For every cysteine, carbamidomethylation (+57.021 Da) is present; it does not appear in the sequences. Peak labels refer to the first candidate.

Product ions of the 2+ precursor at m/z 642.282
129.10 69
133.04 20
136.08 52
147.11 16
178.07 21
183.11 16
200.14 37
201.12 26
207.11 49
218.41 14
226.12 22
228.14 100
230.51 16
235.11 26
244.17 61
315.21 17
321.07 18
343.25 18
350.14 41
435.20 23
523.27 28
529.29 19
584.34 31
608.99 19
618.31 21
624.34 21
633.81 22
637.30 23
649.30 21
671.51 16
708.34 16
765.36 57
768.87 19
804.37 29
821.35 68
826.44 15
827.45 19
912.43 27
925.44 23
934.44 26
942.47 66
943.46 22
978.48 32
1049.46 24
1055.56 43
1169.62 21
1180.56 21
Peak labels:
147.11 → y1 +K
435.20 → y3 +CQ
649.30 → y5 +DV
821.35 → y7 +GD
934.44 → y8 +L
1049.46 → y9 +D
235.11 → b2 +AY
350.14 → b3 +D
129.10 → y1-H2O
207.11 → a2
133.04 → imm C(cam)
136.08 → imm Y
Putative peptide: AYDLGDDVCQK 0.99
Modifications: only the fixed ones | Calculated monoisotopic mass: 1282.5500 Da | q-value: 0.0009 | Precursor neutral mass: 1282.549 Da | Residues the ladder does not order: A1-Y2, G5-D6, D7-V8, C9-Q10

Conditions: Enzyme used for proteolysis: trypsin. Setup: LTQ Orbitrap Elite, HCD.